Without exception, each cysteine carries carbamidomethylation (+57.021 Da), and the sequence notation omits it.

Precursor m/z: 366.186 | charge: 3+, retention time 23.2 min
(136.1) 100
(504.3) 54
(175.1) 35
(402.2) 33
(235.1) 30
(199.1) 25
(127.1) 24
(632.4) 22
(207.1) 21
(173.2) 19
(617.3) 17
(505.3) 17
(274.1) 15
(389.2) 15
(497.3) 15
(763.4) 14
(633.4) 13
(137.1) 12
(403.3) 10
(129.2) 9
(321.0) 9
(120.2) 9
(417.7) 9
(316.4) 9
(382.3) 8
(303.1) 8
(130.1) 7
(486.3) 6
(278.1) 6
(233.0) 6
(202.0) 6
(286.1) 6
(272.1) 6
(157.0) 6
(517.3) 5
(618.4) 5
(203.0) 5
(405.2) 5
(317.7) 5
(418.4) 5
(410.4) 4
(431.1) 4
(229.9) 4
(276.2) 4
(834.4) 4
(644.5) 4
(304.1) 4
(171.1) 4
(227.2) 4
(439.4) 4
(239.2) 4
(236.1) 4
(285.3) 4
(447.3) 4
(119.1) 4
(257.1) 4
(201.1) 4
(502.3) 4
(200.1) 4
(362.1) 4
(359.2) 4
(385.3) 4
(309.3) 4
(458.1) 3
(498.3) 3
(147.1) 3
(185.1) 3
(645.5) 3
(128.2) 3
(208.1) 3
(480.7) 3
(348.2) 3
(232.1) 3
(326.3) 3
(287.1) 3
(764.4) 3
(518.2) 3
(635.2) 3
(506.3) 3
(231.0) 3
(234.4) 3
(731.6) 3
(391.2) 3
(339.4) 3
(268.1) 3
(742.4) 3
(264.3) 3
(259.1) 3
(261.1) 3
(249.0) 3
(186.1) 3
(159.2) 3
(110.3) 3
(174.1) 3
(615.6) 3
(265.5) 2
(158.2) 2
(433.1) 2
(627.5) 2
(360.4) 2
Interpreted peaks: y1 +K 147.1 | y3 +VR 402.2 | y4 +D 517.3 | y4+++ 173.2 | y5 +D 632.4 | y6 +M 763.4 | y6++ 382.3 | y7 +A 834.4 | y7++ 417.7 | y1-H2O 129.2 | a2 235.1 | imm(Y) 136.1 | y3 M+1 403.3 | y6 M+1 764.4
Possible identities: {"VYAMDDVRK": "99%"}
Formula: C47H77N13O15S | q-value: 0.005 | Order taken from the database: V1-Y2, V7-R8

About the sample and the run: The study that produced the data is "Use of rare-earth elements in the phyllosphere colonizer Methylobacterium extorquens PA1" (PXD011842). The sample is from Methylorubrum extorquens PA1. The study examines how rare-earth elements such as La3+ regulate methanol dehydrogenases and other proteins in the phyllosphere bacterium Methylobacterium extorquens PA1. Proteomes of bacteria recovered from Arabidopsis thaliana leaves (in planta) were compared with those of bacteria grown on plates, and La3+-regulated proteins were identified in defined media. Sample conditions: strain: PA1; material: bacterial cells. Proteins were proteolysed with trypsin. The peptide ions were fragmented by HCD; the mass spectrometer was Orbitrap Fusion. Fragment tolerance: 0.5 m/z.